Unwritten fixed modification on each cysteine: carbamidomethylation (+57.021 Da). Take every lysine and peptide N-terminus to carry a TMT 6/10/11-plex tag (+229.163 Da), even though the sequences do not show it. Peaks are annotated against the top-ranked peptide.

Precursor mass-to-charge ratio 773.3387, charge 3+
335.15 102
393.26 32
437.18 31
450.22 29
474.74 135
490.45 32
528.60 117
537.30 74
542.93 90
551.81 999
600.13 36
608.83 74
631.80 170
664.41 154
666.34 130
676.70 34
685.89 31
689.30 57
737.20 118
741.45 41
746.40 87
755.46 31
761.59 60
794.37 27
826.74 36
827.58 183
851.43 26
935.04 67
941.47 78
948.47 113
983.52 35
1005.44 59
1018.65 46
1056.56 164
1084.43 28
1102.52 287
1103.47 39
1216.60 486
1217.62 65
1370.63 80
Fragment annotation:
mz,ion
335.15,y2 +CR
450.22,y3 +D
666.34,y5 +DT
794.37,y6 +Q
851.43,y7 +G
948.47,y8 +P
474.74,y8²⁺
1005.44,y9 +G
1102.52,y10 +P
551.81,y10²⁺
631.80,y11²⁺ +C
689.30,y12²⁺ +D
746.40,y13²⁺ +N
664.41,b4
827.58,b5 +Y
941.47,b6 +N
1056.56,b7 +D
1216.60,b8 +C
608.83,b8²⁺
1370.63,b10 +PG
685.89,b10²⁺
935.04,b15²⁺
1084.43,y10-H2O
542.93,y10-H2O²⁺
983.52,b16-H2O²⁺
1103.47,y10+i
1217.62,b8+i
Top candidate: GTYLYNDCPGPGQDTDCR
Match confidence: 0.99
Modified residues: only the fixed ones | Precursor error: +0.0 ppm | Explained intensity: 85% | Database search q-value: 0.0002 | Protein's organism: Homo sapiens | Order not shown by the fragments: G1-L4, D14-T15, C17-R18

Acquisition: The specimen is from Homo sapiens. Recorded for this sample: run type: fraction series; strain: Jurkat; material: cells; health: T-cell acute lymphoblastic leukemia cell line; time: 4 hours; tmt channels: vehicle (DMSO) x3, ALV1 1 µM, ALV2 1 µM; fraction: 24. Digestion protease: trypsin. Acquisition: CID on Orbitrap Fusion Lumos. Fragments were measured at unit resolution, so match them within 0.5 m/z.